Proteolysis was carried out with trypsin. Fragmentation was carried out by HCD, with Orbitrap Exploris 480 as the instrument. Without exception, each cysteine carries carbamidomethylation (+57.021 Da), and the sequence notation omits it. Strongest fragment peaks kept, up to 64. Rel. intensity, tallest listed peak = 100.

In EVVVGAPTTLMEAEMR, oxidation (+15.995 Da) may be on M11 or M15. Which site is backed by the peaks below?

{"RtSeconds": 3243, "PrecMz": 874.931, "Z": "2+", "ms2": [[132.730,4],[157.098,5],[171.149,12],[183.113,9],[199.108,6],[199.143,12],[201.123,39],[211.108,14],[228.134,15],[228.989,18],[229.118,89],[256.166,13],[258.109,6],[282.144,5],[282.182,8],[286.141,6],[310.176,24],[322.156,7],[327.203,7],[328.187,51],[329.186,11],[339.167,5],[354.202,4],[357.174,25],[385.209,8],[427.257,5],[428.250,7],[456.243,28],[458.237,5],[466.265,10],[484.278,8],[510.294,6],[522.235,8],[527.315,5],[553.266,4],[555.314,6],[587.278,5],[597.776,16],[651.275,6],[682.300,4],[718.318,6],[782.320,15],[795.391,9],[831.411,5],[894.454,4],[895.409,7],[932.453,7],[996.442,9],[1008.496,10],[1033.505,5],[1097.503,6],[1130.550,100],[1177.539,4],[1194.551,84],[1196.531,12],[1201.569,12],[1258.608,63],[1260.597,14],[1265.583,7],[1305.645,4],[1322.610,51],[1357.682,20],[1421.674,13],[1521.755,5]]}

The site is M15, and the peptide is written EVVVGAPTTLMEAEM(ox)R. A modification at M15 accounts for y2 at 322.156, y4 at 522.235 and y5 at 651.275, whereas one at M11 does not.

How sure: very strong
Marked peaks:
  157.098 internal VG
  171.149 internal VV-CO
  199.108 internal PT
  199.143 internal VV
  201.123 a2
  211.108 b2-H2O
  228.134 internal VGA
  229.118 b2
  256.166 internal VVG
  310.176 b3-H2O
  322.156 y2
  327.203 internal VVGA
  328.187 b3
  427.257 b4
  458.237 y4-CH4SO
  466.265 b5-H2O
  484.278 b5
  522.235 y4
  527.315 a6
  555.314 b6
  587.278 y5-CH4SO
  597.776 y10^2+
  651.275 y5
  718.318 y6-CH4SO
  782.320 y6
  895.409 y7
  932.453 y8-CH4SO
  996.442 y8
  1033.505 y9-CH4SO
  1097.503 y9
  1130.550 y10-CH4SO
  1177.539 y10-NH3
  1194.551 y10
  1258.608 y12-CH4SO
  1265.583 y11
  1322.610 y12
  1357.682 y13-CH4SO
  1421.674 y13